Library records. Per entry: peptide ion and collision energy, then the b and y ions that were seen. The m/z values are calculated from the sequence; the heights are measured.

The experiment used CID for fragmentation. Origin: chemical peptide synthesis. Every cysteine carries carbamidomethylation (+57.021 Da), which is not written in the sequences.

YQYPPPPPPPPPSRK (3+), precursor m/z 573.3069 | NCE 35
BEGIN PEAKS
[292.1292]=29 b2,
[292.6794]=5 y5²⁺,
[390.2459]=4 y3,
[438.2585]=6 y8²⁺,
[455.1925]=27 b3,
[486.7849]=5 y9²⁺,
[487.2987]=4 y4,
[535.3113]=14 y10²⁺,
[552.2453]=3 b4,
[583.8376]=7 y11²⁺,
[584.3515]=7 y5,
[632.3641]=66 y12²⁺,
[649.2980]=3 b5,
[681.4042]=4 y6,
[713.8957]=100 y13²⁺,
[746.3508]=4 b6,
[778.4570]=7 y7,
[843.4036]=2 b7,
[875.5098]=3 y8
END PEAKS

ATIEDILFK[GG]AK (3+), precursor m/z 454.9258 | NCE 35
BEGIN PEAKS
[147.1128]=1 y1,
[173.0921]=11 b2,
[218.1499]=10 y2,
[304.1818]=31 y4²⁺,
[360.7238]=21 y5²⁺,
[415.2187]=2 b4,
[417.2658]=8 y6²⁺,
[460.2878]=16 y3,
[474.7793]=1 y7²⁺,
[530.2457]=13 b5,
[539.3006]=13 y8²⁺,
[573.3137]=2 b9²⁺,
[595.8426]=100 y9²⁺,
[607.3562]=68 y4,
[608.8323]=21 b10²⁺,
[643.3297]=30 b6,
[646.3665]=11 y10²⁺,
[720.4403]=8 y5,
[756.4138]=11 b7,
[833.5244]=1 y6,
[948.5513]=3 y7,
[1077.5939]=2 y8
END PEAKS

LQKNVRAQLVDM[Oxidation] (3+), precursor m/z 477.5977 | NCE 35
BEGIN PEAKS
[166.0532]=6 y1,
[242.1499]=4 b2,
[281.0802]=34 y2,
[370.2449]=3 b3,
[380.1486]=5 y3,
[405.7509]=2 b7²⁺,
[493.2327]=2 y4,
[526.3222]=45 b9²⁺,
[575.8564]=100 b10²⁺,
[595.3215]=4 y10²⁺,
[633.3699]=70 b11²⁺,
[659.3508]=2 y11²⁺,
[810.4944]=2 b7
END PEAKS

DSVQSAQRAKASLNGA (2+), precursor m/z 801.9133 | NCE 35
BEGIN PEAKS
[261.1194]=4 y3,
[302.1347]=5 b3,
[366.2060]=2 y8²⁺,
[374.2034]=4 y4,
[430.1932]=4 b4,
[436.7147]=1 b8²⁺,
[444.2565]=8 y9²⁺,
[461.2354]=6 y5,
[472.2332]=4 b9²⁺,
[508.2858]=2 y10²⁺,
[517.2253]=4 b5,
[532.2725]=10 y6,
[536.2807]=3 b10²⁺,
[543.8044]=6 y11²⁺,
[571.7993]=16 b11²⁺,
[587.3204]=12 y12²⁺,
[588.2624]=6 b6,
[615.3153]=24 b12²⁺,
[651.3497]=25 y13²⁺,
[660.3675]=14 y7,
[671.8573]=15 b13²⁺,
[700.8839]=20 y14²⁺,
[716.3210]=5 b7,
[728.8788]=20 b14²⁺,
[731.4046]=14 y8,
[744.3999]=100 y15²⁺,
[757.3895]=49 b15²⁺,
[872.4221]=22 b8,
[887.5057]=11 y9,
[943.4592]=31 b9,
[1015.5643]=13 y10,
[1071.5542]=75 b10,
[1086.6014]=9 y11,
[1142.5913]=49 b11,
[1173.6334]=23 y12,
[1229.6233]=10 b12,
[1301.6920]=7 y13,
[1342.7074]=7 b13
END PEAKS

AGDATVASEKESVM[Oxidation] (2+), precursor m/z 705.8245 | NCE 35
BEGIN PEAKS
[244.0928]=3 b3,
[265.1216]=8 y2,
[315.1299]=5 b4,
[352.1537]=3 y3,
[413.1866]=2 y7²⁺,
[416.1776]=6 b5,
[481.1963]=3 y4,
[498.2393]=7 y9²⁺,
[515.2460]=20 b6,
[548.7632]=3 y10²⁺,
[573.7673]=3 b12²⁺,
[584.2817]=15 y11²⁺,
[586.2831]=16 b7,
[609.2913]=28 y5,
[623.3015]=12 b13²⁺,
[641.7952]=34 y12²⁺,
[670.3059]=13 y13²⁺,
[673.3151]=62 b8,
[738.3339]=24 y6,
[802.3577]=8 b9,
[825.3658]=69 y7,
[896.4030]=100 y8,
[930.4527]=6 b10,
[995.4714]=25 y9,
[1059.4952]=11 b11,
[1096.5190]=12 y10,
[1146.5273]=23 b12,
[1245.5957]=75 b13
END PEAKS

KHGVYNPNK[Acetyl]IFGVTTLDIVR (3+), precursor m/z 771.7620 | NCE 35
BEGIN PEAKS
[274.1874]=2 y2,
[387.2714]=7 y3,
[398.7086]=1 b7²⁺,
[409.2425]=2 y7²⁺,
[422.2510]=2 b4,
[455.7301]=3 b8²⁺,
[458.7767]=5 y8²⁺,
[502.2984]=20 y4,
[540.7829]=39 b9²⁺,
[560.8217]=6 y10²⁺,
[585.3143]=4 b5,
[597.3250]=48 b10²⁺,
[615.3824]=24 y5,
[617.3637]=3 y11²⁺,
[670.8591]=98 b11²⁺,
[699.3573]=38 b6,
[702.4165]=11 y12²⁺,
[716.4301]=27 y6,
[748.9041]=100 b13²⁺,
[796.4100]=5 b7,
[799.4279]=35 b14²⁺,
[807.9643]=10 y14²⁺,
[817.4778]=57 y7,
[849.9517]=8 b15²⁺,
[864.9858]=2 y15²⁺,
[906.4938]=25 b16²⁺,
[910.4530]=3 b8,
[916.5462]=15 y8,
[946.5175]=4 y16²⁺,
[964.0073]=13 b17²⁺,
[973.5677]=52 y9,
[996.0516]=2 y17²⁺,
[1020.5493]=18 b18²⁺,
[1024.5624]=4 y18²⁺,
[1070.0835]=18 b19²⁺,
[1080.5585]=4 b9,
[1093.0918]=2 y19²⁺,
[1120.6361]=53 y10,
[1193.6426]=10 b10,
[1233.7201]=9 y11,
[1397.7324]=1 b12,
[1403.8257]=6 y12
END PEAKS

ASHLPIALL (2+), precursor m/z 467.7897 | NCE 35
BEGIN PEAKS
[245.1860]=22 y2,
[316.2231]=5 y3,
[345.7003]=15 b7²⁺,
[388.7551]=45 y7²⁺,
[402.2423]=100 b8²⁺,
[409.2194]=6 b4,
[429.3072]=1 y4,
[432.2711]=5 y8²⁺,
[526.3599]=5 y5,
[619.3562]=11 b6,
[690.3933]=45 b7,
[803.4774]=33 b8
END PEAKS

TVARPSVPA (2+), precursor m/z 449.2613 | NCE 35
BEGIN PEAKS
[187.1077]=56 y2,
[201.1234]=16 b2,
[356.2110]=2 b7²⁺,
[404.7374]=16 b8²⁺,
[428.2616]=5 b4,
[470.2609]=3 y5,
[626.3621]=2 y6,
[697.3992]=43 y7,
[711.4148]=100 b7
END PEAKS

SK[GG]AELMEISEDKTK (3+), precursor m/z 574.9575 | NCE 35
BEGIN PEAKS
[201.1108]=2 b3²⁺,
[248.1605]=4 y2,
[330.1772]=9 b2,
[354.1821]=10 y6²⁺,
[376.2554]=10 y3,
[387.6944]=2 b6²⁺,
[401.2143]=7 b3,
[410.7242]=21 y7²⁺,
[452.2157]=5 b7²⁺,
[475.2455]=5 y8²⁺,
[491.2824]=10 y4,
[508.7577]=3 b8²⁺,
[530.2569]=4 b4,
[540.7657]=8 y9²⁺,
[552.2737]=3 b9²⁺,
[597.3077]=9 y10²⁺,
[620.3250]=15 y5,
[643.3409]=19 b5,
[661.8290]=11 y11²⁺,
[674.3085]=3 b11²⁺,
[697.3476]=100 y12²⁺,
[707.3570]=65 y6,
[738.3560]=2 b12²⁺,
[774.3815]=15 b6,
[788.8798]=7 b13²⁺,
[818.4166]=2 y13²⁺,
[820.4411]=22 y7,
[903.4241]=34 b7,
[949.4836]=10 y8,
[1016.5081]=5 b8,
[1080.5242]=2 y9
END PEAKS

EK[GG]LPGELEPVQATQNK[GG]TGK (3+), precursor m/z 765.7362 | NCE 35
BEGIN PEAKS
[243.1396]=2 b3²⁺,
[305.1819]=4 y3,
[372.1878]=6 b2,
[395.2143]=1 y6²⁺,
[445.7382]=3 y7²⁺,
[481.2567]=4 y8²⁺,
[485.2718]=17 b3,
[505.7613]=1 b8²⁺,
[545.2860]=7 y9²⁺,
[547.3198]=5 y4,
[554.2877]=1 b9²⁺,
[582.3246]=1 b4,
[594.8202]=3 y10²⁺,
[603.8219]=2 b10²⁺,
[639.3461]=2 b5,
[643.3466]=45 y11²⁺,
[661.3628]=11 y5,
[667.8512]=2 b11²⁺,
[703.3698]=4 b12²⁺,
[707.8679]=11 y12²⁺,
[753.8936]=17 b13²⁺,
[789.4213]=7 y6,
[817.9229]=1 b14²⁺,
[828.9312]=3 y14²⁺,
[857.4420]=5 y15²⁺,
[874.9443]=2 b15²⁺,
[881.4727]=2 b7,
[890.4690]=15 y7,
[905.9683]=100 y16²⁺,
[961.5061]=16 y8,
[962.5104]=30 y17²⁺,
[996.0132]=1 b16²⁺,
[1010.5153]=15 b8,
[1046.5371]=5 b17²⁺,
[1075.0479]=3 b18²⁺,
[1083.5793]=1 y18²⁺,
[1089.5647]=9 y9,
[1188.6332]=6 y10,
[1206.6365]=2 b10,
[1285.6859]=9 y11
END PEAKS